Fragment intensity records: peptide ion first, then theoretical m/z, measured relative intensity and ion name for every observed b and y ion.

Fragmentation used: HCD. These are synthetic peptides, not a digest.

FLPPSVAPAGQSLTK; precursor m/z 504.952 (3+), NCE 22
261.160 210 b2
317.182 10 y6 2+
401.227 769 y8 2+
436.745 110 y9 2+
448.277 20 y4
542.297 30 b5
576.335 20 y5
578.322 40 y12 2+
626.848 999 y13 2+
633.357 120 y6
641.366 300 b6
704.394 80 y7
712.403 230 b7
801.446 320 y8
872.484 20 y9

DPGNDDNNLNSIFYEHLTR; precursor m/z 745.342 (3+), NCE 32
175.119 90 y1
213.087 130 b2
263.658 60 y4 2+
270.108 70 b3
276.167 110 y2
384.151 110 b4
389.251 100 y3
409.711 90 y6 2+
483.246 180 y7 2+
499.178 40 b5
526.310 300 y4
539.788 20 y8 2+
583.304 30 y9 2+
640.325 60 y10 2+
655.352 250 y5
728.248 70 b7
818.416 450 y6
842.291 220 b8
955.375 80 b9
965.484 999 y7
982.958 30 y16 2+
1078.568 150 y8
1156.450 40 b11
1165.600 240 y9
1279.643 220 y10
1392.727 30 y11

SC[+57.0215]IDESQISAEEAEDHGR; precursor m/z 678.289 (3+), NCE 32
232.140 150 y2
248.070 789 b2
369.199 420 y3
471.699 80 y8 2+
484.226 130 y4
550.734 90 y10 2+
613.269 130 y5
684.306 190 y6
714.821 200 y13 2+
779.342 100 y14 2+
813.349 220 y7
820.314 80 b7
836.856 160 y15 2+
893.398 220 y16 2+
942.391 280 y8
1013.428 250 y9
1100.460 999 y10
1213.544 290 y11

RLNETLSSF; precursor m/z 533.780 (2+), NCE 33
166.086 999 y1
253.118 699 y2
270.192 50 b2
307.666 60 b5 2+
340.150 60 y3
384.235 60 b3
407.725 30 b7 2+
453.234 20 y4
513.278 260 b4
614.326 589 b5
727.410 679 b6
814.442 639 b7
901.474 340 b8

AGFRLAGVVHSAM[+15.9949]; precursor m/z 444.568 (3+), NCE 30
129.066 210 b2
166.053 410 y1
216.621 90 b4 2+
237.090 100 y2
273.163 80 b5 2+
324.122 210 y3
432.235 220 b4
461.181 380 y4
504.791 120 b10 2+
528.785 90 y10 2+
545.319 250 b5
548.307 220 b11 2+
560.250 450 y5
602.319 430 y11 2+
616.357 150 b6
630.830 999 y12 2+
659.318 70 y6
673.378 799 b7
716.340 320 y7
772.446 270 b8
787.377 50 y8
871.515 250 b9

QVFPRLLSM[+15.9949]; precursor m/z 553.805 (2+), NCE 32
166.053 370 y1
228.134 230 b2
253.085 390 y2
366.169 30 y3
366.707 130 y6 2+
375.203 50 b3
440.241 60 y7 2+
471.282 40 b8 2+
635.354 90 y5
732.407 999 y6
741.441 10 b6
854.525 70 b7
879.476 979 y7
941.557 50 b8
978.544 60 y8

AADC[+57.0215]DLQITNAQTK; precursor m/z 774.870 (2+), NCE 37
143.081 490 b2
147.113 150 y1
248.160 460 y2
258.108 480 b3
376.219 300 y3
418.139 90 b4
447.256 500 y4
533.166 260 b5
561.299 430 y5
646.250 120 b6
662.347 999 y6
774.309 40 b7
775.431 629 y7
903.489 270 y8
1016.573 150 y9
1131.600 120 y10
1291.631 30 y11

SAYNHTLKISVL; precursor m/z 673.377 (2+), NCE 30
132.102 256 y1
159.076 35 b2
231.170 627 y2
318.202 163 y3
431.286 93 y4
436.183 174 b4
455.790 279 y8 2+
458.238 279 b8 2+
514.780 546 b9 2+
558.296 999 b10 2+
559.381 290 y5
573.242 581 b5
594.343 616 y10 2+
607.830 790 b11 2+
672.465 174 y6
674.289 476 b6
773.513 314 y7
787.373 790 b7
910.572 407 y8
915.468 593 b8
1028.552 418 b9
1115.584 232 b10
1214.653 46 b11

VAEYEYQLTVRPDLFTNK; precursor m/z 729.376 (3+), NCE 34
147.113 180 y1
171.113 999 b2
261.156 380 y2
300.155 290 b3
362.203 300 y3
369.195 10 y6 2+
463.219 30 b4
495.772 30 y8 2+
509.272 110 y4
545.306 40 y9 2+
592.261 20 b5
595.830 140 y10 2+
622.356 180 y5
652.372 140 y11 2+
716.401 210 y12 2+
797.933 390 y13 2+
834.436 130 y7
862.454 270 y14 2+
943.986 250 y15 2+
990.537 110 y8
1008.507 130 y16 2+
1044.026 100 y17 2+
1089.605 90 y9
1190.653 220 y10
1303.737 200 y11
1431.795 100 y12
1449.737 30 b12
1594.859 60 y13
1723.901 30 y14

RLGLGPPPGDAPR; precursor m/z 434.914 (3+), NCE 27
175.119 10 y1
249.163 20 b5 2+
297.690 60 b6 2+
306.659 20 y6 2+
343.209 80 y3
346.216 20 b7 2+
355.185 90 y7 2+
403.711 40 y8 2+
440.298 20 b4
458.236 20 y4
497.319 999 b5
515.257 70 y5
594.372 50 b6
612.310 559 y6
709.363 240 y7

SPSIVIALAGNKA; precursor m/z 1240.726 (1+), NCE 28
385.208 160 b4
460.251 230 y5
484.277 649 b5
573.336 519 y6
597.361 460 b6
644.373 649 y7
668.398 999 b7
757.457 460 y8
781.482 609 b8
852.519 599 b9
856.525 200 y9
909.540 220 b10
1023.583 150 b11

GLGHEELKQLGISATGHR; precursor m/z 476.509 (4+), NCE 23
171.113 166 b2
175.119 83 y1
235.627 416 y4 2+
271.146 83 y5 2+
312.178 83 y2
314.662 583 y6 2+
369.199 666 y3
399.714 83 y8 2+
427.586 250 y12 3+
454.917 250 b13 3+
456.257 166 y9 2+
470.247 999 y4
496.762 166 b9 2+
512.279 83 b15 3+
541.284 416 y5
553.304 166 b10 2+
559.301 83 y15 3+
578.308 999 y16 3+
581.814 833 b11 2+
623.278 250 b6
628.316 500 y6
638.356 500 b12 2+
681.872 333 b13 2+
717.391 250 b14 2+
736.362 250 b7
864.457 83 b8

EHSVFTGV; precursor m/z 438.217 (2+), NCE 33
118.086 859 y1
175.108 999 y2
267.109 759 b2
276.155 130 y3
354.141 629 b3
453.209 350 b4
600.278 200 b5
701.325 30 b6
758.347 60 b7